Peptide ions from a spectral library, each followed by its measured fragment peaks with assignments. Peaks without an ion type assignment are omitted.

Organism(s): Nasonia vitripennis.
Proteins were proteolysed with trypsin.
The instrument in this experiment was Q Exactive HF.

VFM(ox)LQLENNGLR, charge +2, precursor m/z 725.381
101.071 = 19 [Imm-Q] | 120.081 = 76 [Imm-F] | 175.119 = 29 [y1] | 219.149 = 38 [a2] | 247.144 = 29 [b2] | 394.179 = 46 [b3] | 573.308 = 34 [y5] | 702.351 = 56 [y6] | 815.435 = 100 [y7] | 943.496 = 70 [y8]
1056.579 = 78 [y9] | 1139.617 = 21 [y10-CH4SO] | 1203.607 = 21 [y10]
Probability: 99%

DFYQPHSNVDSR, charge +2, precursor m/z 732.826
101.071 = 21 [Imm-Q] | 110.071 = 22 [Imm-H] | 136.076 = 46 [Imm-Y] | 175.119 = 60 [y1] | 235.110 = 21 [a2] | 262.151 = 66 [y2] | 263.102 = 31 [b2] | 426.161 = 17 [b3] | 650.287 = 15 [PHSNVD internal] | 677.321 = 20 [y6]
911.432 = 100 [y8]
Probability: 99%